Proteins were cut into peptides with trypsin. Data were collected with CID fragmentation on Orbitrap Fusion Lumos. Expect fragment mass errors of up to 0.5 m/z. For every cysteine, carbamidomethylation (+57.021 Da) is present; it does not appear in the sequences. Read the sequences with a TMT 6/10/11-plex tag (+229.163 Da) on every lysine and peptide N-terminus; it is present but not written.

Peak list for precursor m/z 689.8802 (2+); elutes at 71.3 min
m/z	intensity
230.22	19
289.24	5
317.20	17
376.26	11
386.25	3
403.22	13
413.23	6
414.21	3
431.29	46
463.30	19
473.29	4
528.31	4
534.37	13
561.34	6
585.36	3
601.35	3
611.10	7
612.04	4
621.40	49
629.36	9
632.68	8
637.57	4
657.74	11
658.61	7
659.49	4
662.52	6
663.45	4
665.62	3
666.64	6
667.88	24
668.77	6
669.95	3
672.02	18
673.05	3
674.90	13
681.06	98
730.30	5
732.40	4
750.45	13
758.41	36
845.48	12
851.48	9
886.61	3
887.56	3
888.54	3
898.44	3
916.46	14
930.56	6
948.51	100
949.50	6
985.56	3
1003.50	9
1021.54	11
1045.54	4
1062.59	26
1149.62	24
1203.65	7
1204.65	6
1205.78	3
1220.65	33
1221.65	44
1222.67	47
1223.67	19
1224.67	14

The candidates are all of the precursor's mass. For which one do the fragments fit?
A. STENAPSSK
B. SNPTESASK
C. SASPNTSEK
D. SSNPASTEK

Choose B, SNPTESASK. Matched b and y ions per candidate: 7 for A, 16 for B, 4 for C and 5 for D.

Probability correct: 99%
Ion assignments: 376.26 = y1; 463.30 = y2; 534.37 = y3; 621.40 = y4; 750.45 = y5; 851.48 = y6; 948.51 = y7; 1062.59 = y8; 317.20 = b1; 431.29 = b2; 528.31 = b3; 629.36 = b4; 758.41 = b5; 845.48 = b6; 916.46 = b7; 1003.50 = b8; 732.40 = y5-H2O; 930.56 = y7-H2O; 1045.54 = y8-NH3; 413.23 = b2-H2O; 898.44 = b7-H2O; 985.56 = b8-H2O; 289.24 = a1; 403.22 = a2; 601.35 = a4; 681.06 = parent-H2O^2+; 949.50 = y7 isotope